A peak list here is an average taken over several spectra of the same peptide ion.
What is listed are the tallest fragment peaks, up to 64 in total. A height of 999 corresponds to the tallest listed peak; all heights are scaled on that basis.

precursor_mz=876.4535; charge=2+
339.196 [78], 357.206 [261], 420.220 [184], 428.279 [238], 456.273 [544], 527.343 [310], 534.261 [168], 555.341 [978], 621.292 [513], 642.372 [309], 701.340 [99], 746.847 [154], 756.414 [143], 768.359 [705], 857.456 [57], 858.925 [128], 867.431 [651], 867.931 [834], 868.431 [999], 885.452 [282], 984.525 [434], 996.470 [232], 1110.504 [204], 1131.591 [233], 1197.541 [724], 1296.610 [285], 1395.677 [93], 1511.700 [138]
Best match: KLDVVSNEVFSNC[Carbamidomethyl]LK
Confidence in the match: confident, 99%
Modifications: carbamidomethylation on C13
Chemical formula: C76H126N20O25S
Calculated monoisotopic mass: 1750.8924 Da
Explained intensity: 96%
Fragment ions: 339.20 (b3-H2O) | 357.21 (b3) | 420.22 (y3) | 428.28 (a4) | 456.27 (b4) | 527.34 (a5) | 534.26 (y4) | 555.34 (b5) | 621.29 (y5) | 642.37 (b6) | 746.85 (b13^2) | 756.41 (b7) | 768.36 (y6) | 857.46 (a8) | 867.43 (y7) | 867.93 (precursor-NH3^2) | 868.43 (b8-NH3) | 885.45 (b8) | 984.53 (b9) | 996.47 (y8) | 1110.50 (y9) | 1131.59 (b10) | 1197.54 (y10) | 1296.61 (y11) | 1395.68 (y12)

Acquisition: The biological material was derived from Zea mays. Fragmentation was done with CID.